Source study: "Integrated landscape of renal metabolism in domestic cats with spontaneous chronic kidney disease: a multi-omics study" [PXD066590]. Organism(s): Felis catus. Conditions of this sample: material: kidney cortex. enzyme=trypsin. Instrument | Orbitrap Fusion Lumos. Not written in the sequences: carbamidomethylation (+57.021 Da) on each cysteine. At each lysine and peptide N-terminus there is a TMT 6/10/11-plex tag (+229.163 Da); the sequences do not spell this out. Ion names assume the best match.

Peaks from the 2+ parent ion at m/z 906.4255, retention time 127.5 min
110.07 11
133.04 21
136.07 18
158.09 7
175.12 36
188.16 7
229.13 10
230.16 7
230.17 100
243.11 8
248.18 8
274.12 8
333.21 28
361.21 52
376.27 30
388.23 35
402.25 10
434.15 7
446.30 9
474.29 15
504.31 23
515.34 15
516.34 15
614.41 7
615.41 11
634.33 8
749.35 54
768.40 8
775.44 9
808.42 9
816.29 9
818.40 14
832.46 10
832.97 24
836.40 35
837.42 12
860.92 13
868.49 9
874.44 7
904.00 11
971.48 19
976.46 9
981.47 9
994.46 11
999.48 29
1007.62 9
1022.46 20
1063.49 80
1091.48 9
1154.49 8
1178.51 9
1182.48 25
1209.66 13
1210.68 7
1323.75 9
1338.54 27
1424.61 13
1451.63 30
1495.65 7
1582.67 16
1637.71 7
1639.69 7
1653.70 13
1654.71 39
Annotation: immonium C(cam) = 133.04; y1-NH3 = 158.09; y1 = 175.12; y2-NH3 = 229.13; whole tag = 230.17; int LC = 274.12; a1 = 333.21; b1 = 361.21; y4 = 388.23; int SWC = 434.15; a2 = 446.30; b2 = 474.29; b3 = 634.33; b4 = 749.35; y8 = 976.46; a6 = 994.46; b6 = 1022.46; y9 = 1063.49; a7 = 1154.49; y10 = 1178.51; b7 = 1182.48; y11 = 1338.54; b9 = 1424.61; y12 = 1451.63; b10 = 1495.65; b12 = 1637.71
Assignment: MLCDSWCIEAAAR 0.99
Modifications: only the fixed ones; Monoisotopic mass: 1810.8367 Da; Precursor error: -0.2 ppm; Share of listed intensity explained: 55%; Bonds covered: 10 of 12; From protein: Very long-chain specific acyl-CoA dehydrogenase, mitochondrial (ACADVL, A0ABI7XNW4); Protein positions: 629-641; Precursor neutral mass: 1810.836 Da; Residues whose order the peaks leave open: I8-E9